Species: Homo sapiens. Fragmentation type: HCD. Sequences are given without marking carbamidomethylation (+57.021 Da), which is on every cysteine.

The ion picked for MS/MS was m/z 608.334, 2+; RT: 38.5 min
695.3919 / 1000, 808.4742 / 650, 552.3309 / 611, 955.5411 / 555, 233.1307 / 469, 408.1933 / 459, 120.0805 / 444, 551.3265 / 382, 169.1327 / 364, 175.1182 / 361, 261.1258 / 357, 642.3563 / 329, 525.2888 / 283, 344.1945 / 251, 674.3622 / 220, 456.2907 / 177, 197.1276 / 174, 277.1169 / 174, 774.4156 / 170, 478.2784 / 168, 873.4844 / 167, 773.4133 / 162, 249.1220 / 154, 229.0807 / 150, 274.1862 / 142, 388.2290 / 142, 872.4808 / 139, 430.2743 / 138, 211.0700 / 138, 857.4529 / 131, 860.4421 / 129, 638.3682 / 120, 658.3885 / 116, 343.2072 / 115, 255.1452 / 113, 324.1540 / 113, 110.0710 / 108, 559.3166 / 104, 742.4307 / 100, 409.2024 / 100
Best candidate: M(+15.99)LFLGLHNVR
Chance of being right: 99%
Modified residues: oxidation on M1 | Molecular formula: C55H90N16O13S | Cleavages seen: 8 of 9 | Source protein: Aspartate--tRNA ligase, cytoplasmic (DARS1, P14868) | Residues: 478-487
Annotation: y6 at 695.3919, y7 at 808.4742, y8 at 955.5411, a2 at 233.1307, b3 at 408.1933, immonium F at 120.0805, y1 at 175.1182, b2 at 261.1258, y4 at 525.2888, b3-CH4SO at 344.1945, b2-CH4SO at 197.1276, y8++ at 478.2784, y2 at 274.1862, y3 at 388.2290, y5 at 638.3682, immonium H at 110.0710